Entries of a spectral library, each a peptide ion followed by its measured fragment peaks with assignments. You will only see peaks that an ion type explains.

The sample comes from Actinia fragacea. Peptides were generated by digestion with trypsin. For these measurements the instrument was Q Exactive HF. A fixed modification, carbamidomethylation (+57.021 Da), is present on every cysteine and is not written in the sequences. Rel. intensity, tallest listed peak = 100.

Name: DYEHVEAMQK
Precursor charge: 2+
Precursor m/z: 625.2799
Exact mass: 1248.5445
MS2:
	101.071 -> 24 immonium Q
	102.055 -> 13 immonium E
	104.053 -> 18 immonium M
	110.071 -> 100 immonium H
	129.102 -> 59 y1-H2O
	130.086 -> 25 y1-NH3
	136.075 -> 15 immonium Y
	147.112 -> 44 y1
	249.097 -> 14 int. EH-H2O
	251.101 -> 55 a2
	258.144 -> 27 y2-NH3
	267.107 -> 26 int. EH
	279.096 -> 18 b2
	421.711 -> 30 y7^2
	545.196 -> 31 b4
	606.288 -> 21 y5
	644.264 -> 20 b5
	705.356 -> 27 y6
	773.306 -> 26 b6
	842.414 -> 25 y7
	844.342 -> 51 b7
	975.380 -> 17 b8
//
Confidence in the match: confident

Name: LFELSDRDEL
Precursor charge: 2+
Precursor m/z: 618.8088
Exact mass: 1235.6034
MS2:
	102.055 -> 10 immonium E
	120.080 -> 100 immonium F
	233.164 -> 100 a2
	261.158 -> 52 b2
	277.117 -> 12 int. FE
	390.202 -> 18 b3
	532.269 -> 11 y4
	734.326 -> 53 y6
	847.410 -> 65 y7
	958.439 -> 21 y8-H2O
	976.452 -> 90 y8
	1105.510 -> 10 b9
	1123.517 -> 32 y9
//
Confidence in the match: confident

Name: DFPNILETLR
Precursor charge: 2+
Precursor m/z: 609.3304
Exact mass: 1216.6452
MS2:
	102.055 -> 12 immonium E
	120.080 -> 37 immonium F
	175.118 -> 16 y1
	184.107 -> 12 int. PN-CO
	187.143 -> 7 int. TL-CO
	212.102 -> 98 int. PN
	215.138 -> 10 int. TL
	235.107 -> 96 a2
	243.133 -> 7 int. LE
	263.102 -> 8 b2
	325.185 -> 34 int. PNI
	389.249 -> 18 y3
	469.767 -> 9 y8-NH3^2
	478.280 -> 43 y8^2
	500.280 -> 6 y4-H2O
	518.291 -> 50 y4
	631.373 -> 100 y5
	744.456 -> 56 y6
	841.472 -> 8 y7-NH3
	858.500 -> 75 y7
	955.552 -> 92 y8
//
Confidence in the match: confident

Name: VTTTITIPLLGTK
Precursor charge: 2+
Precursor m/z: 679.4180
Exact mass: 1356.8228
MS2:
	130.086 -> 13 y1-NH3
	173.128 -> 22 a2
	175.107 -> 13 int. TT-CO
	183.112 -> 15 b2-H2O
	185.091 -> 20 int. TT-H2O
	187.143 -> 9 int. TI-CO
	201.122 -> 26 b2
	203.102 -> 15 int. TT
	211.143 -> 5 int. IP
	215.138 -> 8 int. TI
	284.159 -> 15 b3-H2O
	305.180 -> 13 y3
	324.226 -> 6 int. IPL
	385.206 -> 23 b4-H2O
	418.264 -> 11 y4
	610.389 -> 7 y6-H2O
	628.400 -> 100 y6
	741.483 -> 23 y7
	842.530 -> 81 y8
	955.613 -> 32 y9
	1056.659 -> 22 y10
	1157.707 -> 15 y11
//
Confidence in the match: confident

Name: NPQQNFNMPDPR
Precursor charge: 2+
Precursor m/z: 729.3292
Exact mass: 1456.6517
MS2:
	101.071 -> 6 immonium Q
	175.118 -> 7 y1
	184.107 -> 3 a2
	195.075 -> 3 b2-NH3
	212.101 -> 3 b2
	226.117 -> 3 int. PQ
	254.160 -> 2 y2-H2O
	255.144 -> 3 y2-NH3
	272.170 -> 100 y2
	322.151 -> 3 b3-H2O
	323.133 -> 4 b3-NH3
	340.160 -> 6 b3
	354.176 -> 2 int. PQQ
	468.212 -> 2 b4
	484.248 -> 6 y4
	615.292 -> 3 y5
	672.308 -> 2 y11^2
	712.295 -> 3 b6-NH3
	876.398 -> 4 y7
	957.383 -> 3 b8-NH3
	990.440 -> 8 y8
	1101.475 -> 2 y9-NH3
	1118.497 -> 7 y9
//
Confidence in the match: fairly confident

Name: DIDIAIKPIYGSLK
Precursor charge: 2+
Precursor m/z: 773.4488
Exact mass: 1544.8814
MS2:
	129.102 -> 40 y1-H2O
	130.086 -> 10 y1-NH3
	136.075 -> 16 immonium Y
	147.112 -> 26 y1
	201.123 -> 96 a2
	229.117 -> 58 b2
	260.196 -> 7 y2
	300.154 -> 15 int. DIA
	344.144 -> 100 b3
	404.248 -> 8 y4
	429.233 -> 9 a4
	457.227 -> 23 b4
	528.264 -> 35 b5
	567.310 -> 16 y5
	601.874 -> 9 y11^2
	602.379 -> 9 y11^2 iso1
	759.437 -> 9 y7-H2O
	777.446 -> 67 y7
	905.541 -> 41 y8
	1018.625 -> 25 y9
	1089.662 -> 40 y10
	1317.768 -> 8 y12
//
Confidence in the match: confident